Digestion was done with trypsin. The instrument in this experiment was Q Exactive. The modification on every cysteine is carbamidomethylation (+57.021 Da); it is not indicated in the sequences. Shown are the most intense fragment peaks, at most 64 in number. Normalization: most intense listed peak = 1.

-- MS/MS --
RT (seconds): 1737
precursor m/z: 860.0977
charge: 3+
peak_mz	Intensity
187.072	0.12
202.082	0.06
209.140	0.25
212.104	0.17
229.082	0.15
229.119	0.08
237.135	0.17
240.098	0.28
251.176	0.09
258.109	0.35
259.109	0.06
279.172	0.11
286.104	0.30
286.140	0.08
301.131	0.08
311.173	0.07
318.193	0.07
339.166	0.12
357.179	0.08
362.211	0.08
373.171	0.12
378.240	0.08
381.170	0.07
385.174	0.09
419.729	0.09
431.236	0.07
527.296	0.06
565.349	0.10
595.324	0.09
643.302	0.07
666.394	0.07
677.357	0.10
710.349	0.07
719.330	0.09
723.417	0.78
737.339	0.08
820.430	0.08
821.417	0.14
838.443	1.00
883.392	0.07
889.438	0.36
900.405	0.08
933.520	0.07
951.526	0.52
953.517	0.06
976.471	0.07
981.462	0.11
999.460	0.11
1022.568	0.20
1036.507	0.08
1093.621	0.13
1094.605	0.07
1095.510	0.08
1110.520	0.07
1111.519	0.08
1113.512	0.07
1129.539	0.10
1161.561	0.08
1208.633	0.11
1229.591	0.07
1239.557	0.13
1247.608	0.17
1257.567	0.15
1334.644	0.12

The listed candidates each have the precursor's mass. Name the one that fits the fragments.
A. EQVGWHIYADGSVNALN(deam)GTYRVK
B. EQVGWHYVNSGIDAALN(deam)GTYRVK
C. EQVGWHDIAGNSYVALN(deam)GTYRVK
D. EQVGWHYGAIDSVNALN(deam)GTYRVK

Answer B: EQVGWHYVNSGIDAALN(deam)GTYRVK. The number of matched b and y ions is 11 for A, 16 for B, 11 for C and 12 for D.

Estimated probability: 99%
Matched peaks:
565.349,y4
666.394,y5
723.417,y6
362.211,y6²⁺
838.443,y7
419.729,y7²⁺
951.526,y8
1022.568,y9
1208.633,y11
258.109,b2
357.179,b3
737.339,b6
900.405,b7
999.460,b8
1113.512,b9
1257.567,b11
820.430,y7-H2O
821.417,y7-NH3
933.520,y8-H2O
240.098,b2-H2O
339.166,b3-H2O
719.330,b6-H2O
981.462,b8-H2O
1095.510,b9-H2O
1239.557,b11-H2O
187.072,internal DA
202.082,internal NS
229.119,internal ID
286.140,internal GID
301.131,internal HY
373.171,internal SGID
381.170,internal GWH